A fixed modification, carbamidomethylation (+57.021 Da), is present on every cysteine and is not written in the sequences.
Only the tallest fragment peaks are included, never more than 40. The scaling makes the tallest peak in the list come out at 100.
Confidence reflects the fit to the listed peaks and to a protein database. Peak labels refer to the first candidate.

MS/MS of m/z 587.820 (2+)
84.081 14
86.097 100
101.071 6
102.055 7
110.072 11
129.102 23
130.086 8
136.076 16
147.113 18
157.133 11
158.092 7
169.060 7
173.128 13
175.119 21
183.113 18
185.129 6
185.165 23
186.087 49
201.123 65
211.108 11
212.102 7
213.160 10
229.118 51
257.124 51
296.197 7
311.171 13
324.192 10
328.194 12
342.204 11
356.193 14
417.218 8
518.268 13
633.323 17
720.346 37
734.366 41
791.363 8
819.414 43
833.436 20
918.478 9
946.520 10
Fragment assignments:
y1	147.11
y6	633.32
y7	734.37
y8	833.44
y8 2+	417.22
y9	946.52
b2	229.12
b3	342.20
y1-H2O	129.10
y1-NH3	130.09
b2-H2O	211.11
b3-H2O	324.19
a1	102.06
a2	201.12
VI-CO internal	185.17
VI internal	213.16
immonium K-NH3	84.08
immonium L/I	86.10
Matches:
1. EVIVTGTDNVK (99%)
Formula: C50H87N13O19; Matched intensity: 54%
Further peaks fit a co-eluting peptide: ANAVVMATGGAGR, charge 2, m/z 587.80; its peaks: y1 175.12, b2 186.09, b3 257.12, b4 356.19, y6 518.27, y8 720.35, y9 819.41, y10 918.48

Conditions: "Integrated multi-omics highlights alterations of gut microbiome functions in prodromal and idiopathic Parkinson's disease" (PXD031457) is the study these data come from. Experimental condition: organism: human gut metagenome; material: feces. The peptides result from digestion with trypsin. Mass spectrometer: Q Exactive HF.